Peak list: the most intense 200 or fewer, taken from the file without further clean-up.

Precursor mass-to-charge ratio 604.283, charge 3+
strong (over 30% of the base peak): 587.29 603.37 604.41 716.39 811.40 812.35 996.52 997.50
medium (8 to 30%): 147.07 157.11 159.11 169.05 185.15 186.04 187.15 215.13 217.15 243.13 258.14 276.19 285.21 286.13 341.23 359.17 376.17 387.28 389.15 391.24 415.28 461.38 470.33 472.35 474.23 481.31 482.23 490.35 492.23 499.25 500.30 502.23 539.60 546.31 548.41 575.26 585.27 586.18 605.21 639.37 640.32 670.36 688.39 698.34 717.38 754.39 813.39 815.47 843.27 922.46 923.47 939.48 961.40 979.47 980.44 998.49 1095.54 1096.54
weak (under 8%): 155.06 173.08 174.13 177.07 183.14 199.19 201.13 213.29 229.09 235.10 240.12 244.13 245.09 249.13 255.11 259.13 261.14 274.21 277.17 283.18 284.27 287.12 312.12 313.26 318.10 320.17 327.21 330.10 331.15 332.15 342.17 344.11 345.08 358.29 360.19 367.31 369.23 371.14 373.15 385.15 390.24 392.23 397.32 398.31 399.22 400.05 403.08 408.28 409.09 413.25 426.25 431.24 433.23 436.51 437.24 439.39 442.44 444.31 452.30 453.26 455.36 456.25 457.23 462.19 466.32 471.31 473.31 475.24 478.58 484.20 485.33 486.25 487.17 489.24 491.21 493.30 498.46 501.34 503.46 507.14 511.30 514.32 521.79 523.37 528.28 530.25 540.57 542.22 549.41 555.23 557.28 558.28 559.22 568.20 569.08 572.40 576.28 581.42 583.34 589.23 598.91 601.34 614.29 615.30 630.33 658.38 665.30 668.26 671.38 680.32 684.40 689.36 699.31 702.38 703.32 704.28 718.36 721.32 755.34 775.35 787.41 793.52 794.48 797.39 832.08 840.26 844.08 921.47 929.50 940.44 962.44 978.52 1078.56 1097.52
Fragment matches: 147.07 (y1 +K), 276.19 (y2 +E), 391.24 (y3 +D), 492.23 (y4 +T), 639.37 (y5 +F), 754.39 (y6 +D), 811.40 (y7 +G), 939.48 (y8 +Q), 470.33 (y8++), 996.52 (y9 +G), 1095.54 (y10 +V), 548.41 (y10++), 215.13 (b2 +IT), 431.24 (b4 +DT), 546.31 (b5 +D), 716.39 (b7 +GI), 815.47 (b8 +V), 258.14 (y2-H2O), 474.23 (y4-H2O), 922.46 (y8-NH3), 979.47 (y9-NH3), 585.27 (b6-H2O), 698.34 (b7-H2O), 688.39 (a7), 392.23 (y3 isotope), 493.30 (y4 isotope), 640.32 (y5 isotope), 699.31 (b7-H2O isotope), 717.38 (b7 isotope), 755.34 (y6 isotope), 812.35 (y7 isotope), 923.47 (y8-NH3 isotope), 940.44 (y8 isotope), 980.44 (y9-NH3 isotope), 997.50 (y9 isotope), 1096.54 (y10 isotope)
Suggested sequence: ITDTDGIVGQGDFTDEK
Conf.: secure, 99%
Alternatives: none found
Calculated mass: 1809.8269 Da
Explained intensity: 39%
From protein: SLH domain-containing protein (Ccel_0288, B8I595)
Order taken from the database: I1-T2, D3-T4, G6-I7

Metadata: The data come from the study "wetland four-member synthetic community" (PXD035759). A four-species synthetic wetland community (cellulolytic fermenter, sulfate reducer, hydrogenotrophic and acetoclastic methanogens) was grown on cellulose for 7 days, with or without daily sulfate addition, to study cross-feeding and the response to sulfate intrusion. Enzymatic digestion was performed using trypsin. Acquisition details: instrument LTQ Orbitrap Elite, fragmentation HCD. Fragments were measured at unit resolution, so match them within 0.5 m/z.